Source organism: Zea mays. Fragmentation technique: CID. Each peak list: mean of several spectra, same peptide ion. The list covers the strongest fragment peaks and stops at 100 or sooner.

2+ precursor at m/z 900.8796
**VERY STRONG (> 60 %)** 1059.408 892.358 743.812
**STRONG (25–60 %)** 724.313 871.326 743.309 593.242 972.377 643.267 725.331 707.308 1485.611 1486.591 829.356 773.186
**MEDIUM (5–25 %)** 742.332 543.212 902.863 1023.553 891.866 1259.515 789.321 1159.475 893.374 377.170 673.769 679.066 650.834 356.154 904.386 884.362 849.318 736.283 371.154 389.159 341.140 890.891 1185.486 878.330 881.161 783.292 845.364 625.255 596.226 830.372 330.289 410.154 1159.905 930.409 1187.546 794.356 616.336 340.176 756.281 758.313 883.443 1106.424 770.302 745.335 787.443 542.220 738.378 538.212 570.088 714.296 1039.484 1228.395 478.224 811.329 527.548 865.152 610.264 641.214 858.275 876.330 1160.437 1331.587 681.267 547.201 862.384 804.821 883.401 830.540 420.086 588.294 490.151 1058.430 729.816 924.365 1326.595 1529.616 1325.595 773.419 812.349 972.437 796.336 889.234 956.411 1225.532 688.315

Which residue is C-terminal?
Arginine (R).

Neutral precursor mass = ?
Evaluating 2 × (m/z − 1.00728) gives 1799.745 Da.

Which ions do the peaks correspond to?
y3 = 377.170, y4 = 478.224, y5 = 593.242, y7 = 871.326, y8 = 972.377, y9 = 1059.408, y11 = 1259.515, y13 = 1485.611, y13(2+) = 743.309, b5 = 542.220, b6 = 643.267, b7 = 742.332, b8 = 829.356, b9 = 930.409, b6-18 = 625.255, b7-18 = 724.313, b8-18 = 811.329, b8-17 = 812.349, precursor-18(2+) = 891.866, precursor-17(2+) = 892.358, int. NPE = 341.140, y13(2+) isotope = 743.812, b8 isotope = 830.372, y13 isotope = 1486.591

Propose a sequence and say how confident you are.
NSNPETVSTDYDTSDR (confidence 99%)

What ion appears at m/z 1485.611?
For m/z 1485.611, the assignment is y13: the last 13 residues (PETVSTDYDTSDR), charge 1+.

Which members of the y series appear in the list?
y3, y4, y5, y7, y8, y9, y11 and y13.

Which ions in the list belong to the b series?
b5, b6, b7, b8 and b9.